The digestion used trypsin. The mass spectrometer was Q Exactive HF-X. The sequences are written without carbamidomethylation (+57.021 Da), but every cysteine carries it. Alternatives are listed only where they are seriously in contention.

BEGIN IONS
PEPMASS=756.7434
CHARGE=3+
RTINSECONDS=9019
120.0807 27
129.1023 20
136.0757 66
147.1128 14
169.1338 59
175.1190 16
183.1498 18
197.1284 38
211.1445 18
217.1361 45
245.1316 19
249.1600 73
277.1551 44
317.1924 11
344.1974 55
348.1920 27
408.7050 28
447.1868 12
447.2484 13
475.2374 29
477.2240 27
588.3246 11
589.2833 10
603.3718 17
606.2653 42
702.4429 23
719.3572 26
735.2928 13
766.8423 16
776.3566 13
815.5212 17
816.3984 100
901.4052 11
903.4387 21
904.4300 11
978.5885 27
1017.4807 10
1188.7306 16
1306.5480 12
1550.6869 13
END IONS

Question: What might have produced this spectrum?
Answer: LYAVCSKEEPIYIVTELLK, 0.99

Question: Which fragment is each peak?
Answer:
m/z 129.1023: y1-H2O
m/z 136.0757: immonium Y
m/z 147.1128: y1
m/z 249.1600: a2
m/z 277.1551: b2
m/z 348.1920: b3
m/z 475.2374: internal VCSK
m/z 589.2833: b10++
m/z 603.3718: y5
m/z 702.4429: y6
m/z 815.5212: y7
m/z 978.5885: y8
m/z 1188.7306: y10

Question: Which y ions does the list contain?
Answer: y1, y5, y6, y7, y8 and y10.

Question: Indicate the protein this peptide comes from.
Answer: Tyrosine-protein kinase (DPMN_083913, A0A9D3Y9P6, Dreissena polymorpha), residues 314 to 332.

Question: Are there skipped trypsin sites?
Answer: The sequence shows 1: after K7.

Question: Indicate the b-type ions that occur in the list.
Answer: b2, b3 and b10.